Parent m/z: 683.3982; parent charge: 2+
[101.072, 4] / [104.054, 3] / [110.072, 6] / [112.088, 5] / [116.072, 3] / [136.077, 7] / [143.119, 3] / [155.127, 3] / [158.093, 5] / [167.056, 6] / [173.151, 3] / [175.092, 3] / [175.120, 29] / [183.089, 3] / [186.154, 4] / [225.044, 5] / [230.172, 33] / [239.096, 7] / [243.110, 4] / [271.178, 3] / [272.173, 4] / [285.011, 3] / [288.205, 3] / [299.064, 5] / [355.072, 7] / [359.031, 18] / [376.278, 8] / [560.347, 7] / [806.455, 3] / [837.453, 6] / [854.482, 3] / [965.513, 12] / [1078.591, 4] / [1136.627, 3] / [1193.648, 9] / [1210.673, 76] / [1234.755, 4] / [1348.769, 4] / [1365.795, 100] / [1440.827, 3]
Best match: MAK(tmt)YNQLLR [99%]
Elemental formula: C58[13C]4H105N16[15N]O15S
Calculated monoisotopic mass: 1364.7801 Da
Error: +1.3 ppm
Order not shown by the fragments: A2-K3, Y4-N5
Peak identities:
101.07 Q immonium
104.05 M immonium
112.09 R-NH3 immonium
136.08 Y immonium
158.09 y1-NH3
175.09 a2
175.12 y1
230.17 cleaved tag
271.18 y2-NH3
288.21 y2
560.35 b3
806.46 y6
837.45 b5
965.51 b6
1078.59 b7
1234.76 y8
1365.80 precursor

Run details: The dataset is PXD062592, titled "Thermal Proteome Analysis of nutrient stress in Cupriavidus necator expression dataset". The sample material stems from Cupriavidus necator H16. Conditions of this sample: strain: H16; material: cells. The peptides result from digestion with trypsin. Instrument | Q Exactive. These are deconvoluted peaks, so an ion of higher charge, the precursor included, can appear at its 1+ m/z.